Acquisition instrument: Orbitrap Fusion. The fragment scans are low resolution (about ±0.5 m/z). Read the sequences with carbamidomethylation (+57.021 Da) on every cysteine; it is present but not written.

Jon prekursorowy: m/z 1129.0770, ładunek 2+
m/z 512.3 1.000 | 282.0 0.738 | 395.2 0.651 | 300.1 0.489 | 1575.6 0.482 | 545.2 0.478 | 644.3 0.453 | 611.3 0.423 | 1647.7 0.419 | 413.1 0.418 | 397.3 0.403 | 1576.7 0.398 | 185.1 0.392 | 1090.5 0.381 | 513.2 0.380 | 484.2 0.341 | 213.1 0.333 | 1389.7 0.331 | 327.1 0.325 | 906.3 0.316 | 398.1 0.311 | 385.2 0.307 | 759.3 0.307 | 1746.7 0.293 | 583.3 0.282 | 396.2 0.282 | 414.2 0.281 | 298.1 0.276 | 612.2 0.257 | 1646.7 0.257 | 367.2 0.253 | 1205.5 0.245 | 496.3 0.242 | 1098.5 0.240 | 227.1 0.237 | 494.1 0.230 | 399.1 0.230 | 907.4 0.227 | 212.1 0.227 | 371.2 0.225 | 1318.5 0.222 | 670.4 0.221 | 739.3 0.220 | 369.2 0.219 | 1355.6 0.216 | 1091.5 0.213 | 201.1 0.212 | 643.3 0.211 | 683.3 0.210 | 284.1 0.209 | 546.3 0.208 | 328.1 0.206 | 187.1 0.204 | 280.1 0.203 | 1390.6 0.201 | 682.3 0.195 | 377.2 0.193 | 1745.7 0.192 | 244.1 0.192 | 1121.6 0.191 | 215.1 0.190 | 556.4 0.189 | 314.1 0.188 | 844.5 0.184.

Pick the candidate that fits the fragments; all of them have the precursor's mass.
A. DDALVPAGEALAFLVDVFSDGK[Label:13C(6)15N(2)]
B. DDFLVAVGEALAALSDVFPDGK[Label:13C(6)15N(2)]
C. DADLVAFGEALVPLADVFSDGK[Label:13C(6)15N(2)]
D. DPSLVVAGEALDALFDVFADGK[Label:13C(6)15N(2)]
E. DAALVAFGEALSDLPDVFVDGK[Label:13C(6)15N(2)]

D; DPSLVVAGEALDALFDVFADGK[Label:13C(6)15N(2)].

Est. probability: 99%
Ion assignments: b_5+ at 512.3 | b_3-H2O+ at 282.0 | b_4-H2O+ at 395.2 | b_3+ at 300.1 | y_15+ at 1575.6 | y_5+ at 545.2 | y_6+ at 644.3 | b_6+ at 611.3 | b_4+ at 413.1 | y_15+ iso1 at 1576.7 | a_2+ at 185.1 | y_10+ at 1090.5 | b_5+ iso1 at 513.2 | a_5+ at 484.2 | b_2+ at 213.1 | y_13+ at 1389.7 | y_3+ at 327.1 | y_8+ at 906.3 | a_4+ at 385.2 | y_7+ at 759.3 | a_6+ at 583.3 | y_16+ at 1646.7 | y_11+ at 1205.5 | b_5-H2O+ at 494.1 | y_8+ iso1 at 907.4 | y_2+ at 212.1 | y_12+ at 1318.5 | b_8+ at 739.3 | y_10+ iso1 at 1091.5 | y_5+ iso1 at 546.3 | y_13+ iso1 at 1390.6 | b_7+ at 682.3 | y_17+ at 1745.7